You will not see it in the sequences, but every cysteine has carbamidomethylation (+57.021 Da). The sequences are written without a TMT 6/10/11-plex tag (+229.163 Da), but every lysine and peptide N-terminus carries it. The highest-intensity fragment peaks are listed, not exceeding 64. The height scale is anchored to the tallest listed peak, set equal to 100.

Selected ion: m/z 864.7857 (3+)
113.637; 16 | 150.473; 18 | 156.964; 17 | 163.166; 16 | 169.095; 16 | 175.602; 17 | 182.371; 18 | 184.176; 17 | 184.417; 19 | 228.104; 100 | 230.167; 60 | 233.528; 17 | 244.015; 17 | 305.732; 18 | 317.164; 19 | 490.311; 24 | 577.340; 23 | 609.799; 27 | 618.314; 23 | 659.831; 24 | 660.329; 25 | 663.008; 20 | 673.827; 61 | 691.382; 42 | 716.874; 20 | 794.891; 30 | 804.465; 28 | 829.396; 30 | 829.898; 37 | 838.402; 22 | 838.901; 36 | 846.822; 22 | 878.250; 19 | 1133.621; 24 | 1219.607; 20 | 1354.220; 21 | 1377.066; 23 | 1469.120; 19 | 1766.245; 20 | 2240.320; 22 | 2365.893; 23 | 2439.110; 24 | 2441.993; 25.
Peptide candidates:
* TCRPSTQSAQIESLLNSNK, 99%
PTMs: only the fixed ones
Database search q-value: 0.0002
Precursor neutral mass: 2591.335 Da
Residues whose order the peaks leave open: T1-A9, N18-K19
Peak labels: 490.31 (y2), 577.34 (y3), 691.38 (y4), 804.47 (y5), 1133.62 (y8), 609.80 (b9++), 673.83 (b10++), 794.89 (b12++), 838.40 (b13++), 829.40 (b13-H2O++), 829.90 (b13-NH3++), 230.17 (cleaved tag), 838.90 (b13++ M+1)

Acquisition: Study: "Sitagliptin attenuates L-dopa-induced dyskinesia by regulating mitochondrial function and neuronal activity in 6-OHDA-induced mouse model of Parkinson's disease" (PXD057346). The sample was taken from Mus musculus. Sample conditions: run type: fraction series; material: striatum; mixed conditions: vehicle + L-dopa and sitagliptin + L-dopa; fraction: fraction 09. Digestion of the proteins employed trypsin. Acquisition details: instrument Orbitrap Exploris 240, fragmentation HCD.